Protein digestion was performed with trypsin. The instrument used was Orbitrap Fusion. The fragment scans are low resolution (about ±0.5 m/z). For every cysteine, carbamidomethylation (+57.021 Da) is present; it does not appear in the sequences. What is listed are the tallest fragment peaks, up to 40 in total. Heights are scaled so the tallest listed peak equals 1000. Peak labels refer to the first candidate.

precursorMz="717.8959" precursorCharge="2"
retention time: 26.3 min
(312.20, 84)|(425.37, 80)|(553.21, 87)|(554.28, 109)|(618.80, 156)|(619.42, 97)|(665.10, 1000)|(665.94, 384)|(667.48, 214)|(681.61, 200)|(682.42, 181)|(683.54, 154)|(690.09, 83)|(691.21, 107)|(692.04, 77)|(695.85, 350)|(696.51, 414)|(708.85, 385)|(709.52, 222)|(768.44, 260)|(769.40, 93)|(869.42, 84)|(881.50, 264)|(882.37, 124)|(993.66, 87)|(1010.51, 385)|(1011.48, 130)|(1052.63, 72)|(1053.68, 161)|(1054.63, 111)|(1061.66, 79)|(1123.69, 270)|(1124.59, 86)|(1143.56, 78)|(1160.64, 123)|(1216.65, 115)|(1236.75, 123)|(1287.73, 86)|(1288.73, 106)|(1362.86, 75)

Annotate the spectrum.
768.44 y6+ | 881.50 y7+ +L | 1010.51 y8+ +E | 1123.69 y9+ +L | 1236.75 y10+ +L | 618.80 y10++ | 312.20 b3+ +TPL | 425.37 b4+ +L | 554.28 b5+ +E | 667.48 b6+ +L | 1160.64 b10+ | 1288.73 b11+ +K | 1143.56 b10-NH3+ | 708.85 precursor-H2O++ | 769.40 y6+ isotope | 882.37 y7+ isotope | 1011.48 y8+ isotope | 1124.59 y9+ isotope

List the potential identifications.
TPLLELSNYEKK
ID confidence: secure

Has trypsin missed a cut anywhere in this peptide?
The count is 1, after K11.

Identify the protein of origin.
Cysteine synthase (B2M23_08270, A0AAC9QTX2), residues 15 to 26; the same sequence is also encoded elsewhere (other genes: 1).

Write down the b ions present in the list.
b3, b4, b5, b6, b10 and b11.

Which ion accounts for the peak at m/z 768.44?
The peak at m/z 768.44 is assigned to y6+, which represents the last 6 residues (SNYEKK), charge 1+.